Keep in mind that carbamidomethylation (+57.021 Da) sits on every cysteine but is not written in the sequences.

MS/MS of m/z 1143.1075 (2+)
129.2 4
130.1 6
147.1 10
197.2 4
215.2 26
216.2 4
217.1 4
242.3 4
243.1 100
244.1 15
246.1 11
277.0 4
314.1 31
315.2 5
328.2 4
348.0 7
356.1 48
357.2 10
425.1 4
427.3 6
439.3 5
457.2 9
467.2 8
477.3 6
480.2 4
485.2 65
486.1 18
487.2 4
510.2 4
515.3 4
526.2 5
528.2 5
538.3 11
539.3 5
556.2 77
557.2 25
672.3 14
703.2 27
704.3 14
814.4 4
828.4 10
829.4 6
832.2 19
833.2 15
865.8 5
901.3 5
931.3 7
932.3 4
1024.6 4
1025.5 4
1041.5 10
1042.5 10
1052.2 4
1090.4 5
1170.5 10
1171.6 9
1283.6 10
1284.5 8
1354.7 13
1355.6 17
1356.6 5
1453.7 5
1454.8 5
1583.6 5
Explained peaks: y_1 +K (147.1), y_2 +V (246.1), y_6 (672.3), y_7 +R (828.4), y_9 +NV (1041.5), y_10 +E (1170.5), y_11 +L (1283.6), y_12 +A (1354.7), y_13 +V (1453.7), b_2 +(+26.02)-SE (243.1), b_3 +L (356.1), b_4 +E (485.2), b_5 +A (556.2), b_6 +F (703.2), b_7 +E (832.2), b_8 +V (931.3), y_1-NH3 (130.1), y_9-NH3 (1024.6), b_4-H2O (467.2), b_5-H2O (538.3), b_7-H2O (814.4), a_2 (215.2), a_3 (328.2), a_5 (528.2), y_4-NH3 or a_4 (457.2), b_4 iso1 (486.1), b_5-H2O iso1 (539.3), b_6 iso1 (704.3), y_7 iso1 (829.4), b_8 iso1 (932.3), y_10 iso1 (1171.6), y_11 iso1 (1284.5), y_13 iso1 (1454.8)
Match: (+26.02)-SELEAFEVALENVRPTVEVK (prob. 0.90)
Mods: an acetaldehyde adduct on the N-terminus
Calculated monoisotopic mass: 2284.1951 Da
Mass error: +2.3 ppm
Cleavages seen: 14 of 19
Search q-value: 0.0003
Precursor neutral mass: 2284.200 Da
Stretches of unproven order: S1-E2, N12-V13, P15-E18

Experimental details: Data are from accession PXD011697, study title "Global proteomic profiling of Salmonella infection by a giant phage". The sample analysed here came from Salmonella phage SPN3US. The sample: material: cells; medium: M9CA medium with glucose. Digestion protease: trypsin. Acquisition instrument: Orbitrap Fusion Lumos. Fragments were measured at unit resolution, so match them within 0.5 m/z.